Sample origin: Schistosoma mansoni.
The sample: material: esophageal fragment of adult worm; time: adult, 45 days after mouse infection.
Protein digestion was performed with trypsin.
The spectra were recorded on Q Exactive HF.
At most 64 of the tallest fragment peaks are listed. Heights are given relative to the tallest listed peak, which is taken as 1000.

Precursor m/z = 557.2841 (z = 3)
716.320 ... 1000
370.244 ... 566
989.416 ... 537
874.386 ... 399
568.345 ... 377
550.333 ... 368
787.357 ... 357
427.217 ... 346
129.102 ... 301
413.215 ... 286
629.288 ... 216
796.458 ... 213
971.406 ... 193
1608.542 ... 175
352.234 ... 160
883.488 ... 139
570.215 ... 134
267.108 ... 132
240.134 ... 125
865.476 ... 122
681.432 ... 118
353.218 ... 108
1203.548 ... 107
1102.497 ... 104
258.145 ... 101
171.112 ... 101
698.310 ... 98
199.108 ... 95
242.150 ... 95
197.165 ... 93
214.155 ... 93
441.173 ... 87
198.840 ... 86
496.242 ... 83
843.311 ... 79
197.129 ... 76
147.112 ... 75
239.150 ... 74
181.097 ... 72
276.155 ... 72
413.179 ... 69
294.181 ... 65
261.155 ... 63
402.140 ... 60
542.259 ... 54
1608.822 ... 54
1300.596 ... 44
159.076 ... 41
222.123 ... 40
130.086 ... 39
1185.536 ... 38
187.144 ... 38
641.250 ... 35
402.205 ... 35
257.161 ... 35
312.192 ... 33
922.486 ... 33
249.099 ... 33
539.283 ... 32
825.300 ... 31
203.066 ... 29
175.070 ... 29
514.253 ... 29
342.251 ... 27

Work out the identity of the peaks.
y1+ +K 147.112; y2+ +E 276.155; y3+ +H 413.215; y4+ +E 542.259; y5+ +S 629.288; y6+ +S 716.320; y7+ +A 787.357; y8+ +S 874.386; y9+ +D 989.416; y10+ +L 1102.497; y11+ +T 1203.548; y12+ +P 1300.596; b2+ +KQ 257.161; b3+ +I 370.244; b5+ +PT 568.345; b6+ +L 681.432; b7+ +D 796.458; b8+ +S 883.488; y1-H2O+ 129.102; y1-NH3+ 130.086; y2-H2O+ 258.145; y6-H2O+ 698.310; y9-H2O+ 971.406; y11-H2O+ 1185.536; b2-H2O+ 239.150; b2-NH3+ 240.134; b3-H2O+ 352.234; b3-NH3+ 353.218; b5-H2O+ 550.333; b8-H2O+ 865.476; a3+ 342.251; SA internal 159.076; PT-CO internal 171.112; SS internal 175.070; PT-H2O internal 181.097; PT internal 199.108; DS internal 203.066; QI-CO internal 214.155; QI internal 242.150; EH-H2O internal 249.099; EH internal 267.108; IPT-H2O internal 294.181; IPT internal 312.192; PTLD internal 427.217; SSEH internal 441.173; PTLDS internal 514.253

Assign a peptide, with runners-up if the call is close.
KQIPTLDSASSEHEK 0.99

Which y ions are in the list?
y1, y2, y3, y4, y5, y6, y7, y8, y9, y10, y11 and y12.

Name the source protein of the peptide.
Putative histidine triad (Hit) protein (A0A3Q0KFK0), residues 59 to 73.

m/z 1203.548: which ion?
m/z 1203.548 represents y11+, namely the last 11 residues (TLDSASSEHEK), charge 1+.